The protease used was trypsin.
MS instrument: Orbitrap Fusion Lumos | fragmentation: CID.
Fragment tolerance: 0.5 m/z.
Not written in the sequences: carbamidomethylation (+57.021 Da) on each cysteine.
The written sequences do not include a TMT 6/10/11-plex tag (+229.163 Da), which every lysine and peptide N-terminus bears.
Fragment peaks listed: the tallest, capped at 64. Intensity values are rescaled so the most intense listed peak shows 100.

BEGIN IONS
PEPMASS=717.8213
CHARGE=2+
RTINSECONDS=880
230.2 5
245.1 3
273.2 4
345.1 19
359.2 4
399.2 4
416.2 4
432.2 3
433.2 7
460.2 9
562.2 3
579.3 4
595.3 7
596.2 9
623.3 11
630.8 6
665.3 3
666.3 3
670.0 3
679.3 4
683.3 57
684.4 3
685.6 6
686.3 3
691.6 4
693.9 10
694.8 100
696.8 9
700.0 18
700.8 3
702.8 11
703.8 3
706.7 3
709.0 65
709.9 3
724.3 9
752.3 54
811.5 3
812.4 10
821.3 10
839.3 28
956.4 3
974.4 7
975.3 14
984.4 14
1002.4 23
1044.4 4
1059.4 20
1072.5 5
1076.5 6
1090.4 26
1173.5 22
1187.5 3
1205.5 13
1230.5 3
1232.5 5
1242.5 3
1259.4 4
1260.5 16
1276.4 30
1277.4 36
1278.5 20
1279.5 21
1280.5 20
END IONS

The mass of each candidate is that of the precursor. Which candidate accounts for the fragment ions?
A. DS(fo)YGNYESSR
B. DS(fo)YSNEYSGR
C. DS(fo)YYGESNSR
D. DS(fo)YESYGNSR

The answer is D.

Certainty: high
Peak annotations:
245.1: y2-NH3
345.1: b1
359.2: y3-NH3
416.2: y4-NH3
432.2: a2
433.2: y4
460.2: b2
579.3: y5-NH3
595.3: a3
596.2: y5
623.3: b3
665.3: y6-H2O
666.3: y6-NH3
683.3: y6
684.4: y6 iso1
709.0: precursor-H2O^2
724.3: a4
752.3: b4
812.4: y7
821.3: b5-H2O
839.3: b5
974.4: a6
975.3: y8
984.4: b6-H2O
1002.4: b6
1059.4: b7
1072.5: y9-H2O
1090.4: y9
1173.5: b8
1232.5: a9
1242.5: b9-H2O
1260.5: b9